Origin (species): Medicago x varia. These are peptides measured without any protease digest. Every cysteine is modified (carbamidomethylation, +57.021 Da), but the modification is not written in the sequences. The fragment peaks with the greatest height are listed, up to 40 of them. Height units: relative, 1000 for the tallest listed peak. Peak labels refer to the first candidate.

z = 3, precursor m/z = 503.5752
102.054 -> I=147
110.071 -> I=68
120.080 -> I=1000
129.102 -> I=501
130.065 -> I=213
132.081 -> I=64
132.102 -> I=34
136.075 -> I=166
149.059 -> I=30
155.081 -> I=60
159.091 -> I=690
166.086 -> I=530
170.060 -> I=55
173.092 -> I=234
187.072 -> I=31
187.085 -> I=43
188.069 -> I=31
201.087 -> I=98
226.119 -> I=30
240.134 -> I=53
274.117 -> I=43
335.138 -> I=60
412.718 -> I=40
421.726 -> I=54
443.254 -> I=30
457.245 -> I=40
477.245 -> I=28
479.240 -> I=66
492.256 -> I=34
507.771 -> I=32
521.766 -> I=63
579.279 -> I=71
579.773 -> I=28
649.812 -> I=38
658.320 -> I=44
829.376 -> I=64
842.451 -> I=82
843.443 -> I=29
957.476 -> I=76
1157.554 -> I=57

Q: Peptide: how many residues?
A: Number of residues: 12.

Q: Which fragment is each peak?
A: 166.086 (y1), 201.087 (b2), 842.451 (b7), 421.726 (b7(2+)), 457.245 (b8(2+)), 521.766 (b9(2+)), 1157.554 (b10), 579.279 (b10(2+)), 412.718 (b7-H2O(2+)), 173.092 (a2), 187.072 (int(DA)), 102.054 (imm(E)), 120.080 (imm(F)), 159.091 (imm(W))

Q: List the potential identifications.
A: AEKNRKDAEDWF
Confidence: high, 99%

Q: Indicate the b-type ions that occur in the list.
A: b2, b7, b8, b9 and b10.

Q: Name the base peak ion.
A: The signal at m/z 120.080 is annotated imm(F): the immonium ion of phenylalanine.

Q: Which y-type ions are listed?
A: y1.